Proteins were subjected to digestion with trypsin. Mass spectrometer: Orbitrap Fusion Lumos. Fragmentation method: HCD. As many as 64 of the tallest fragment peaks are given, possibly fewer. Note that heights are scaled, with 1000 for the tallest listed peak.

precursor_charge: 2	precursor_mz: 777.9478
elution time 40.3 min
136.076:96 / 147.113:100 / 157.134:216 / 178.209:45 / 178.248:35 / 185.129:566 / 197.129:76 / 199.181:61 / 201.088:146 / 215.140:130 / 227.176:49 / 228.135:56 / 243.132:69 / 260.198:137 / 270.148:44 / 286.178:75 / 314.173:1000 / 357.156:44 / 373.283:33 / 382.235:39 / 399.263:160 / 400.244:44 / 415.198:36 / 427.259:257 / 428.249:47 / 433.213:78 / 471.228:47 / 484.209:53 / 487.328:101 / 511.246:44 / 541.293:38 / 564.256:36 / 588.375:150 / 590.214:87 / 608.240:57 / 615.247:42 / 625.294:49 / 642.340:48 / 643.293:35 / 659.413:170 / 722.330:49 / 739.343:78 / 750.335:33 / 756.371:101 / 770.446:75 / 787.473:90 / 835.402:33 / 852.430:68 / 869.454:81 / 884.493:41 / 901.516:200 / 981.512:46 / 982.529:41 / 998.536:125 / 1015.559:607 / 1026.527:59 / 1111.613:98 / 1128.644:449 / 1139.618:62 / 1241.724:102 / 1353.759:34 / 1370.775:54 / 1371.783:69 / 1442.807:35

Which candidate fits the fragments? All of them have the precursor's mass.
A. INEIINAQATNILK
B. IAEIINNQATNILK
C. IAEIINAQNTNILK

Option: B; peptide: IAEIINNQATNILK. A count of matched b and y ions gives 8 for A, 15 for B and 13 for C.

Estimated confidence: almost certain, 99%
Peak annotations: y(1) = 147.113; a(2) = 157.134; b(2) = 185.129; internal II-CO = 199.181; internal AE = 201.088; internal II = 227.176; internal IN = 228.135; y(2) = 260.198; a(3) = 286.178; b(3) = 314.173; internal NNQ = 357.156; y(3) = 373.283; a(4) = 399.263; internal NQAT = 415.198; b(4) = 427.259; y(4) = 487.328; y(5) = 588.375; y(6) = 659.413; y(7)-NH3 = 770.446; y(7) = 787.473; y(8)-NH3 = 884.493; y(8) = 901.516; y(9)-NH3 = 998.536; y(9) = 1015.559; y(10)-NH3 = 1111.613; y(10) = 1128.644; y(11) = 1241.724; y(12) = 1370.775; y(12) isotope = 1371.783